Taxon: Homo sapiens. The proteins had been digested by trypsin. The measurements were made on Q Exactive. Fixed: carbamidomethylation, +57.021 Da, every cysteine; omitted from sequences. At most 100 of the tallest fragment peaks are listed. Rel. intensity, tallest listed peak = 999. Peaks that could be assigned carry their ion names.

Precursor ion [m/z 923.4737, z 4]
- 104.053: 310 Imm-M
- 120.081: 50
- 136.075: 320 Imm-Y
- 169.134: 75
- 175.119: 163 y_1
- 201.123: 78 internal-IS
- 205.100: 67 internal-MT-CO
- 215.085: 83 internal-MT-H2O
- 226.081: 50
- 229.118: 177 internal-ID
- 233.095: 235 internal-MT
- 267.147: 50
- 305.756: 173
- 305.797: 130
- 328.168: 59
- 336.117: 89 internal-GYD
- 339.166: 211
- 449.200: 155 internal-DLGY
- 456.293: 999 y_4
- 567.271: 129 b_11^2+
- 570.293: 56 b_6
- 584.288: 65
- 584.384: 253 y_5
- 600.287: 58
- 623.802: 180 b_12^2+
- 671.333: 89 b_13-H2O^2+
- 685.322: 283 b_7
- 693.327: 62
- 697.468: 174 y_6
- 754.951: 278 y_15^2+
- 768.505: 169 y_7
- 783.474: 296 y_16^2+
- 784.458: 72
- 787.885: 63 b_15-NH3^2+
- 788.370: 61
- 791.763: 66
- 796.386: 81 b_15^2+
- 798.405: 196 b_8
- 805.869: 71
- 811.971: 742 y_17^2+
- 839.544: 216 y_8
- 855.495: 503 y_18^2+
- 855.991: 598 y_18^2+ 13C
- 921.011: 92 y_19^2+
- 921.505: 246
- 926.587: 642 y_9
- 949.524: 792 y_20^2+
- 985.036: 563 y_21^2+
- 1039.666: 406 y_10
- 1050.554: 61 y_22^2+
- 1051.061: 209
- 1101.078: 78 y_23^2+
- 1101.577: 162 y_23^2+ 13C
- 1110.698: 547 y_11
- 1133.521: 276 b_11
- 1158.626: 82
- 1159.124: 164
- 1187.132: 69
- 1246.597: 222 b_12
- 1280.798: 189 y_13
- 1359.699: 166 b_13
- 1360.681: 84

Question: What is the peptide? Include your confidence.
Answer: GRDGAIDLGYDLLMTMAGMSGGPMGLAISAALKPALR (prob. 99%)